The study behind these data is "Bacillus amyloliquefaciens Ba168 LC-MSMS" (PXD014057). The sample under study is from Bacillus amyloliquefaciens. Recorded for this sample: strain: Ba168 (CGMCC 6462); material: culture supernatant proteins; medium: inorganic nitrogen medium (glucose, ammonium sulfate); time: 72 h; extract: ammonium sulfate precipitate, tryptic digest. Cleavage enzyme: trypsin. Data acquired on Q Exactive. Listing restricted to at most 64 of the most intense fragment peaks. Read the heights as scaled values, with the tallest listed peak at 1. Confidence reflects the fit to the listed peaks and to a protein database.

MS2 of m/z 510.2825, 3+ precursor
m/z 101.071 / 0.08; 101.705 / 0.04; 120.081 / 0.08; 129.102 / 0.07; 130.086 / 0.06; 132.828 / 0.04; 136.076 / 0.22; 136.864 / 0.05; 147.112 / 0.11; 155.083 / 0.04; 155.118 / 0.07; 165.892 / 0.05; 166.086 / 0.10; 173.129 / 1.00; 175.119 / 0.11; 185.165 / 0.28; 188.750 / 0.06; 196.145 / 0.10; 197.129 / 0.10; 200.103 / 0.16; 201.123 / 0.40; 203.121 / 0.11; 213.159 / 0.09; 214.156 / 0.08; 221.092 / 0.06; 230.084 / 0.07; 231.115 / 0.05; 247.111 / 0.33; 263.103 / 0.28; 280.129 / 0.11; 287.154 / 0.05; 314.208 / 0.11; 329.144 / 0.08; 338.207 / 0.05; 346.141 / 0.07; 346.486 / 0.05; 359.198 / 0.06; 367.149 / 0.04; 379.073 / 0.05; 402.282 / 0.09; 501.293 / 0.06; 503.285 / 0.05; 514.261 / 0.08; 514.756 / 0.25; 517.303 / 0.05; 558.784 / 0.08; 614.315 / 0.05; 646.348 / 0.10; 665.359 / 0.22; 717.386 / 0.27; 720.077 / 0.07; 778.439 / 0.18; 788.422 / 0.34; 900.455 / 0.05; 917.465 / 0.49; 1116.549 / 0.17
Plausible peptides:
1) SILVAQEAAEDVKR: almost certain
Calculated mass: 1527.8257 Da; Precursor mass error: -0.0 ppm; Explained intensity: 57%; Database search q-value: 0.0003; Taxon: Bacillus amyloliquefaciens; Measured neutral mass: 1527.826 Da; Order not shown by the fragments: S1-I2, A5-Q6, V12-K13
Assigned peaks: 173.129 (a2), 917.465 (y8), 201.123 (b2), 788.422 (y7), 185.165 (internal LV-CO), 717.386 (y6), 514.756 (y9-NH3++), 1116.549 (y10), 200.103 (internal AQ), 175.119 (y1), 314.208 (b3), 646.348 (y5), 402.282 (y3), 213.159 (internal LV), 514.261 (y9-H2O++), 558.784 (y10++), 329.144 (internal AQE), 101.071 (imm. Q), 359.198 (y6++), 900.455 (y8-NH3), 517.303 (y4)